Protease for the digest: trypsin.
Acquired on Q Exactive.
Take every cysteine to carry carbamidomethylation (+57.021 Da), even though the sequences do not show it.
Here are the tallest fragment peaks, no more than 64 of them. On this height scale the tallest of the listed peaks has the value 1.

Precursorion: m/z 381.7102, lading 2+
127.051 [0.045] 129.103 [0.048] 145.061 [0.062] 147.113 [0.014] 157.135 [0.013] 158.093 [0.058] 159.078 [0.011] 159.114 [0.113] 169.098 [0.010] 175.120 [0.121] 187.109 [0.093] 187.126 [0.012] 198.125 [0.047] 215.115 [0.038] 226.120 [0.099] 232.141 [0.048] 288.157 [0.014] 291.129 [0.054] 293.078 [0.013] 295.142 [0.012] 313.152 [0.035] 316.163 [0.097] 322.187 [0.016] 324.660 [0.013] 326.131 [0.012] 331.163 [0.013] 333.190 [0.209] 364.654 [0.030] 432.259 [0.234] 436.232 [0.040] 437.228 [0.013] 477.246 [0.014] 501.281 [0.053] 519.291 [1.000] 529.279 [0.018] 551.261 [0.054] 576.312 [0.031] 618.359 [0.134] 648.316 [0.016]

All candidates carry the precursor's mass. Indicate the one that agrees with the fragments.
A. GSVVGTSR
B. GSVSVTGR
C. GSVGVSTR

Candidate B: GSVSVTGR. Matches among the b and y ions: 4 for A, 8 for B and 4 for C.

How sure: confident
Peak assignments: b2-H2O at 127.051, b2 at 145.061, y1-NH3 at 158.093, internal TG at 159.078, internal SV-CO at 159.114, internal SV-H2O at 169.098, y1 at 175.120, internal SV at 187.109, y2-NH3 at 215.115, b3-H2O at 226.120, y2 at 232.141, internal SVT at 288.157, b4-H2O at 313.152, y3-NH3 at 316.163, b4 at 331.163, y3 at 333.190, y4 at 432.259, y5-H2O at 501.281, y5 at 519.291, y6 at 618.359